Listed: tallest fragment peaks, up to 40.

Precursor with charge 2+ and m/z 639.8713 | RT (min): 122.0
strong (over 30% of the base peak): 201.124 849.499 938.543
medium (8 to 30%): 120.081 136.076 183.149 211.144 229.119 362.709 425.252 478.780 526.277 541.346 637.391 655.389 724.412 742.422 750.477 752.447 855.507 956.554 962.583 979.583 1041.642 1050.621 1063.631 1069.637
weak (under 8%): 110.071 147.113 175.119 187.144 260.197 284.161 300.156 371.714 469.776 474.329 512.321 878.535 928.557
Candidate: DIATQIYTILK, probability 0.99
PTMs: none | Elemental formula: C59H99N13O18 | Theoretical neutral mass: 1277.7231 Da | Error: +3.9 ppm | Backbone bonds with an ion: 8 of 10 | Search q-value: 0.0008 | Neutral mass: 1277.728 Da | Residues whose order the peaks leave open: D1-I2, T8-I9
Interpreted peaks: 147.11 (y1) | 260.20 (y2) | 474.33 (y4) | 637.39 (y5) | 750.48 (y6) | 878.54 (y7) | 979.58 (y8) | 1050.62 (y9) | 229.12 (b2) | 300.16 (b3) | 201.12 (a2) | 136.08 (Y immonium)

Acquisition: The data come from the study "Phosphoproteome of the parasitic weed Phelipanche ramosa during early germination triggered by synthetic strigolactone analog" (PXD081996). Conditions of this sample: organism: Phelipanche ramosa; material: seeds. Cleaved with trypsin. The instrument was Orbitrap Exploris 240, and the fragmentation method was HCD.